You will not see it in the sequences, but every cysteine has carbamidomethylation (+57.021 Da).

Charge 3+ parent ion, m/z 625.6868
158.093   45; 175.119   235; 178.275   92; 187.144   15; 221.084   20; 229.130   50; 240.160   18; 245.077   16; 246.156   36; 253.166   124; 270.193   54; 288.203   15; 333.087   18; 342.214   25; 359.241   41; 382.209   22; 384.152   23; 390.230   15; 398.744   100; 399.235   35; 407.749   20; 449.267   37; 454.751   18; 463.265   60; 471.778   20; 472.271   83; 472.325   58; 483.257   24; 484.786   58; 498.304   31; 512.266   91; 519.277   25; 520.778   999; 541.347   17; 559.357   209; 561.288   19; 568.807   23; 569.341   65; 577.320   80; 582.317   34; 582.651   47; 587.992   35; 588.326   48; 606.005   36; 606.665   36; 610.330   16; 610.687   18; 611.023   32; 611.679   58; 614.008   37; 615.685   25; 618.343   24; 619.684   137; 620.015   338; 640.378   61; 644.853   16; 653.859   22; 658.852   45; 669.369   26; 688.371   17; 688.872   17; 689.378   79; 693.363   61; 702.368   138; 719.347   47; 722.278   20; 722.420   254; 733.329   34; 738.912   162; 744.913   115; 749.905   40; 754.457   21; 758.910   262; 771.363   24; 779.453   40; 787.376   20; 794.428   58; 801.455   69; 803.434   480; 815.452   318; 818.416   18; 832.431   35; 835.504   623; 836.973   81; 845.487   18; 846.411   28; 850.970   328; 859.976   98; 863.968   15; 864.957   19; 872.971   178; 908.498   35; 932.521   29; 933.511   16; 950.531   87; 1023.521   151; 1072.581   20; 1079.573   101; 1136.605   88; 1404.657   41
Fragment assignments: 175.119 y1 +R; 246.156 y2 +A; 359.241 y3 +L; 472.325 y4 +L; 559.357 y5 +S; 722.420 y6 +Y; 835.504 y7 +L; 950.531 y8 +D; 1079.573 y9 +E; 618.343 y10 2+ +R; 653.859 y11 2+ +A; 689.378 y12 2+ +A; 738.912 y13 2+ +V; 803.434 y14 2+ +E; 587.992 y15 3+ +R; 270.193 b2 +IR; 399.235 b3 +E; 498.304 b4 +V; 569.341 b5 +A; 640.378 b6 +A; 398.744 b7 2+ +R; 463.265 b8 2+ +E; 520.778 b9 2+ +D; 577.320 b10 2+ +L; 658.852 b11 2+ +Y; 702.368 b12 2+ +S; 758.910 b13 2+ +L; 815.452 b14 2+ +L; 850.970 b15 2+ +A; 158.093 y1-NH3; 229.130 y2-NH3; 342.214 y3-NH3; 541.347 y5-H2O; 932.521 y8-H2O; 933.511 y8-NH3; 644.853 y11-H2O 2+; 794.428 y14-H2O 2+; 872.971 y15-NH3 2+; 253.166 b2-NH3; 382.209 b3-NH3; 779.453 b7-NH3; 390.230 b7-NH3 2+; 908.498 b8-NH3; 454.751 b8-NH3 2+; 1023.521 b9-NH3; 512.266 b9-NH3 2+; 1136.605 b10-NH3; 568.807 b10-NH3 2+; 693.363 b12-H2O 2+; 749.905 b13-H2O 2+; 619.684 precursor-H2O 3+; 620.015 precursor-NH3 3+; 245.077 internal ED; 588.326 y15 3+ iso1
Candidate: IREVAAREDLYSLLAR [very strong]
PTMs: none
Theoretical neutral mass: 1874.0374 Da
Matched intensity: 81%
Taxon: Saccharomyces cerevisiae
Neutral mass: 1874.039 Da
Order not shown by the fragments: none

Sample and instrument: The sample under study is from Saccharomyces cerevisiae. Recorded for this sample: run type: fraction series; material: purified MCM2-7 double hexamer-Sld3/Sld7 protein complex; treatment: BS3 crosslinking; dose: 5 mM BS3; extract: tryptic peptides, size exclusion enriched crosslinked peptides; fraction: SEC fraction 10. Proteolytic enzyme: trypsin. For these measurements the instrument was Orbitrap Fusion Lumos.